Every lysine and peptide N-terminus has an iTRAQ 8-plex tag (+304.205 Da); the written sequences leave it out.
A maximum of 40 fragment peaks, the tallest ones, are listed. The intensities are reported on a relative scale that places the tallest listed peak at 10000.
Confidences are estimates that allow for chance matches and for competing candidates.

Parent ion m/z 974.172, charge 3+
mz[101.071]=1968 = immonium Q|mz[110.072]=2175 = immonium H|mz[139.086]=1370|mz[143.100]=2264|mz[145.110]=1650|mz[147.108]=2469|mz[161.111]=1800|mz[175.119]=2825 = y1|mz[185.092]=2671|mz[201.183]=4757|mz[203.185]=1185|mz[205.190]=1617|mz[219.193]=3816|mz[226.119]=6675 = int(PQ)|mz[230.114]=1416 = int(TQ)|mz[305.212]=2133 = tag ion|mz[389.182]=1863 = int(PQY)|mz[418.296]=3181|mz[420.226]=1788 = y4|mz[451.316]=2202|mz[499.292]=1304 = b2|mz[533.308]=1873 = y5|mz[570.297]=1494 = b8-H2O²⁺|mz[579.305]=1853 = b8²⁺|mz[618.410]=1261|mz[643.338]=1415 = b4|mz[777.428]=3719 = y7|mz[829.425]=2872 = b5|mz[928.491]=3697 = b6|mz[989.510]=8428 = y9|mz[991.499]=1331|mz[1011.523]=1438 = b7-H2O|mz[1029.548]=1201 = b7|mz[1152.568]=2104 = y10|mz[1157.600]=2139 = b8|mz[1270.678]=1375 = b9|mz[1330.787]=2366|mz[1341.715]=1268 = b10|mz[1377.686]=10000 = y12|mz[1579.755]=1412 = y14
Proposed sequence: GHSGWVTQIATTPQYPDMILSASR 0.99
Molecular formula: C122[13C]7H202N35[15N]O39S
Backbone bonds with an ion: 15 of 23
Protein match: Small ribosomal subunit protein RACK1 (A0A3Q1ETR9)
Position in protein: 13-36

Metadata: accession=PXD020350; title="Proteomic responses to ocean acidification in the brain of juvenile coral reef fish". The biological source of the sample is Acanthochromis polyacanthus. Conditions of this sample: material: whole brain; time: juvenile, 5 weeks old; extract: protein, tryptic peptides, SCX fractionated; mixed channels: control and elevated CO2 (short-term, long-term, inter-generational) for sensitive and tolerant parental phenotypes. Digest: trypsin. Instrument of acquisition: Q Exactive HF.